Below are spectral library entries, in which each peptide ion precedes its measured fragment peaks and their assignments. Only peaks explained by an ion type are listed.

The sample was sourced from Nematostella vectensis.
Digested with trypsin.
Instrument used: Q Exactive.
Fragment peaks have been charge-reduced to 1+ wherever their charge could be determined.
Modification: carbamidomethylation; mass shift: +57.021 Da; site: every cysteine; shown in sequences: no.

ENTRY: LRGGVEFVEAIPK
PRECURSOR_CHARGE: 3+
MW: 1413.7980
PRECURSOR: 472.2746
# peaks
102.055; 9 (E immonium)
120.081; 42 (F immonium)
129.102; 26 (y(1)-H2O)
130.086; 7 (y(1)-NH3)
147.113; 19 (y(1))
226.155; 16 (y(2)-H2O)
244.166; 100 (y(2))
300.156; 5 (int(VEA))
357.251; 9 (y(3))
384.237; 6 (b(4))
428.287; 6 (y(4))
455.311; 6 (a(5))
483.304; 13 (b(5))
557.329; 18 (y(5))
584.348; 7 (a(6))
612.346; 39 (b(6))
656.399; 7 (y(6))
731.422; 6 (a(7))
759.417; 22 (b(7))
Confidence: very strong

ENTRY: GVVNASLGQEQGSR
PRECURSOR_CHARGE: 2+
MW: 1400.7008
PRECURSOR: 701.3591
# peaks
129.102; 100 (a(2))
157.097; 21 (b(2))
175.119; 23 (y(1))
256.166; 5 (b(3))
319.172; 6 (y(3))
441.241; 7 (b(5))
447.230; 11 (y(4))
576.272; 5 (y(5))
692.840; 7 (prec-NH3^2+)
704.330; 14 (y(6))
761.353; 92 (y(7))
874.435; 35 (y(8))
961.467; 66 (y(9))
1032.500; 25 (y(10))
1146.550; 25 (y(11))
1245.604; 6 (y(12))
Confidence: very strong